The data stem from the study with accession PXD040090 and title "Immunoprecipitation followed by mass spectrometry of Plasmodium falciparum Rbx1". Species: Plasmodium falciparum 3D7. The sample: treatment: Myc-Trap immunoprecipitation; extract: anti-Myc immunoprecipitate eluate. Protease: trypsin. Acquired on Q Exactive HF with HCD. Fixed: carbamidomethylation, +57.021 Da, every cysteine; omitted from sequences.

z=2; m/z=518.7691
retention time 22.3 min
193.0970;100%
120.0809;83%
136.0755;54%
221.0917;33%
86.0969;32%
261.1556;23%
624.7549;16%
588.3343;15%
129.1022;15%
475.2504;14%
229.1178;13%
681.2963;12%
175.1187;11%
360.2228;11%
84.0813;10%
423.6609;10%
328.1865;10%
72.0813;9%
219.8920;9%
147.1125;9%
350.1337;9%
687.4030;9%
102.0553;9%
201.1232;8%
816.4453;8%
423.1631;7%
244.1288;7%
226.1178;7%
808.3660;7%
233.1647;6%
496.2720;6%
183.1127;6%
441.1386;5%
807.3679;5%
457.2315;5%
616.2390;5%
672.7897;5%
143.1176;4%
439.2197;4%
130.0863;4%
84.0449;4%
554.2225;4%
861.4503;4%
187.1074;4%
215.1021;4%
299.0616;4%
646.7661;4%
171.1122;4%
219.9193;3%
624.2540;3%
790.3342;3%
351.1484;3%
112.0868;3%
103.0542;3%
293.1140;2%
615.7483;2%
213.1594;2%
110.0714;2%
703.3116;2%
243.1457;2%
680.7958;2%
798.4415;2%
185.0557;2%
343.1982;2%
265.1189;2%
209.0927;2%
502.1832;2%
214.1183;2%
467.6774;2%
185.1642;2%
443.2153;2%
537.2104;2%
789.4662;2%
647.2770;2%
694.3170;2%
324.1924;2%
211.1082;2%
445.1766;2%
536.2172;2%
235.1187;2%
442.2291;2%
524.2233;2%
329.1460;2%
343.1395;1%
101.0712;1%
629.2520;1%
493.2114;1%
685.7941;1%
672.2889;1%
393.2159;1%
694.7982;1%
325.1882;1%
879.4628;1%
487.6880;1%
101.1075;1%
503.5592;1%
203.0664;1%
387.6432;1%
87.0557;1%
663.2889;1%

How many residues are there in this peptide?
The peptide has 9 residues.

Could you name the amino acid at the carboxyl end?
Lysine, K.

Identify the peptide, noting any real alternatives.
1. GYEVLDVNK (prob. 0.99)

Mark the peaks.
ion	m/z
y1	147.1125
y2	261.1556
y3	360.2228
y4	475.2504
y5	588.3343
y6	687.4030
y7	816.4453
b2	221.0917
b3	350.1337
y1-H2O	129.1022
y1-NH3	130.0863
y2-H2O	243.1457
y2-NH3	244.1288
y3-NH3	343.1982
y7-H2O	798.4415
a2	193.0970
VL-CO internal	185.1642
DV-CO internal	187.1074
EV-CO internal	201.1232
EV-H2O internal	211.1082
VL internal	213.1594
VN internal	214.1183
DV internal	215.1021
EV internal	229.1178
YE-CO internal	265.1189
YE internal	293.1140
VLD internal	328.1865
DVN internal	329.1460
LDVN internal	442.2291
EVLD internal	457.2315
imm V	72.0813
imm E-H2O	84.0449
imm K-NH3	84.0813
imm L/I	86.0969
imm N	87.0557
imm K	101.1075
imm E	102.0553
imm Y	136.0755

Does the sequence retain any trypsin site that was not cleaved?
No missed sites.

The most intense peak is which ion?
That's a2 at m/z 193.0970, in other words the first 2 residues (GY), charge 1+, minus CO.

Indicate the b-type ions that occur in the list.
b2 and b3.